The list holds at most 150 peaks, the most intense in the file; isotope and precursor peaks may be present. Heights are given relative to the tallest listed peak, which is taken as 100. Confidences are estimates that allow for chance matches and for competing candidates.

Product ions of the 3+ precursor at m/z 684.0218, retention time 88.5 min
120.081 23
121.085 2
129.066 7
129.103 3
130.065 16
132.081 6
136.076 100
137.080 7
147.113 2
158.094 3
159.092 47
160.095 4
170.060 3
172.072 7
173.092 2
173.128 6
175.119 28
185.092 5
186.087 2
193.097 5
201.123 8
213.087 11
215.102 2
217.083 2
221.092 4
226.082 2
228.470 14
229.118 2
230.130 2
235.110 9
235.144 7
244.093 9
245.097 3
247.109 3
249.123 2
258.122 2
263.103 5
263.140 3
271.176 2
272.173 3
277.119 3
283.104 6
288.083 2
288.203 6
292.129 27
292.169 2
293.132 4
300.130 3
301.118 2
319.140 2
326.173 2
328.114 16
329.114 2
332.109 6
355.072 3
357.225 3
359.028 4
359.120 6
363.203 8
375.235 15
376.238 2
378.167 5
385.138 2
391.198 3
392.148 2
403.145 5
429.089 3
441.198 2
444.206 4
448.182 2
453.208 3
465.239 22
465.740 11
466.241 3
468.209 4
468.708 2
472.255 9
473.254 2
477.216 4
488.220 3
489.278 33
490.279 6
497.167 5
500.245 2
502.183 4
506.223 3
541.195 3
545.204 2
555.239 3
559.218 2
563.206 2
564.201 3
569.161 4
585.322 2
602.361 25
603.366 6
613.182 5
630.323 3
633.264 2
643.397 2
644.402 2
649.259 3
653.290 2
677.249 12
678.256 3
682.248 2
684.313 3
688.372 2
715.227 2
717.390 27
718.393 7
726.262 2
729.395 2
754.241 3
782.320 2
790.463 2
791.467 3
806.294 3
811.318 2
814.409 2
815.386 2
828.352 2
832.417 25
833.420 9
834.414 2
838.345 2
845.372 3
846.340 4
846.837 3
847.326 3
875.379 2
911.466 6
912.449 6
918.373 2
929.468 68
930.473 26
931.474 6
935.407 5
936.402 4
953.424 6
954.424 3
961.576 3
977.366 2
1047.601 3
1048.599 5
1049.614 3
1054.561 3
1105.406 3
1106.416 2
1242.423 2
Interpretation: SLSFSEVFVPDLVNGPTNK
ID confidence: toss-up, 60%
Neutral mass: 2049.044 Da
Peak identities:
- 147.113: y1
- 230.130: y4 2+
- 630.323: y6
- 729.395: y7
- 1054.561: y10
- 201.123: b2
- 129.103: y1-H2O
- 173.092: y3-NH3 2+
- 173.128: a2
- 120.081: imm(F)
- 121.085: imm(F) M+1

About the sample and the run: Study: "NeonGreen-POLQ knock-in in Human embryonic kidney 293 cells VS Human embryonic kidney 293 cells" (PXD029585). Sample species: Homo sapiens. Sample details: strain: HEK-293T; material: nuclear extract; extract: mNeonGreen-Trap immunoprecipitation. The digestion used trypsin. Which instrument and fragmentation? Orbitrap Exploris 480 and HCD.